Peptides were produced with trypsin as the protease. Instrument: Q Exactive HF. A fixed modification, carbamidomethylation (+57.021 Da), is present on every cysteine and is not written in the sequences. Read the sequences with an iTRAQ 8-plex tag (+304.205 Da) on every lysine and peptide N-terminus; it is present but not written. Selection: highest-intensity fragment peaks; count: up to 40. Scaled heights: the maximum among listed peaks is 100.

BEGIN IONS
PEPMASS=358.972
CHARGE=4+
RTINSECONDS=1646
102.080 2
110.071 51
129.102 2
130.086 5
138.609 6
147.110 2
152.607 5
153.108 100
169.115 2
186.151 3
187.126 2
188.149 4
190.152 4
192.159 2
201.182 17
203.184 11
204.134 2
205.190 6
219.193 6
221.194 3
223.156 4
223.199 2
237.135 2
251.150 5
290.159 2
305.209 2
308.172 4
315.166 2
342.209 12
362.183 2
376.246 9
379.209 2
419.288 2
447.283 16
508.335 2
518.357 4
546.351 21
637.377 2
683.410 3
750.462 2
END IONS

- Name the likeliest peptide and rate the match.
  AAVHLEGK
Estimated confidence: 0.99

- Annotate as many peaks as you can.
  508.335 -> y2 | 637.377 -> y3 | 750.462 -> y4 | 376.246 -> b1 | 447.283 -> b2 | 546.351 -> b3 | 683.410 -> b4 | 342.209 -> b4²⁺ | 419.288 -> a2 | 518.357 -> a3 | 308.172 -> AVH internal | 110.071 -> Imm-H | 305.209 -> tag ion